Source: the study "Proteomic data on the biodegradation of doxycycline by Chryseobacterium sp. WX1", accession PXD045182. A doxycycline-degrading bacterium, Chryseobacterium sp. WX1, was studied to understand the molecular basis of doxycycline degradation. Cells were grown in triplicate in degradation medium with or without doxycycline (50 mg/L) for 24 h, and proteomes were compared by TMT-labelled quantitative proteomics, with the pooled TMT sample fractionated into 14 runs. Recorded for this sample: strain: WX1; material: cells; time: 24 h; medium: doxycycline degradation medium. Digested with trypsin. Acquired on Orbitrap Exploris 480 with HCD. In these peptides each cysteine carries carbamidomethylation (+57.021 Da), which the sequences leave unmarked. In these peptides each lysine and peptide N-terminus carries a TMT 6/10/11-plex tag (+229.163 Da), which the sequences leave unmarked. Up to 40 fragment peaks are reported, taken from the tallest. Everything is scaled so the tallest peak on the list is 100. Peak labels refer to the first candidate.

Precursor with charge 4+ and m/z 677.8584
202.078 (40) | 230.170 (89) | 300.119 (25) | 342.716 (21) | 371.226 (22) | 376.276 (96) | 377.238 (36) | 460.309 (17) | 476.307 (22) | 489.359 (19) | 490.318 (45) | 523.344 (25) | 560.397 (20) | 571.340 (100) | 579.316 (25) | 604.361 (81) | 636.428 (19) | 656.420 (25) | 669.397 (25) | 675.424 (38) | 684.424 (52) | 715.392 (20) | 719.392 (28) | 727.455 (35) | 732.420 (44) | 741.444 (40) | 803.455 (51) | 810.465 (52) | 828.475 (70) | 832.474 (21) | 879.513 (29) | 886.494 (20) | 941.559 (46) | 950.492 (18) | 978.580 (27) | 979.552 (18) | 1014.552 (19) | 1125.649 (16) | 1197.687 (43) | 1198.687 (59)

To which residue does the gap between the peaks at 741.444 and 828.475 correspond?
Observed 87.031, residue mass 87.032, matched to serine (S).

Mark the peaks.
y1	376.28
y2	490.32
y3	604.36
y4	732.42
y5	803.46
y6	950.49
b3	571.34
b4	684.42
b5	741.44
b6	828.48
b7	941.56
y4-NH3	715.39
y6-CH4SO	886.49
y7-CH4SO	1014.55
b6-H2O	810.47
internal-IGSL	371.23
whole tag	230.17

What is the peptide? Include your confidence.
VNQIGSLSETMAAVQM(ox)AQNNK [high, 90%]; or VNQIGSLSETM(ox)AAVQMAQNNK [very low, 10%]
The fragments leave the site open.

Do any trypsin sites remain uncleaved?
Zero.

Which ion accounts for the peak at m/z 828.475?
The ion b6 accounts for m/z 828.475: the first 6 residues (VNQIGS), charge 1+.

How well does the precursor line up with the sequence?
Since the calculated m/z is 677.8582, the error works out to +0.2 ppm.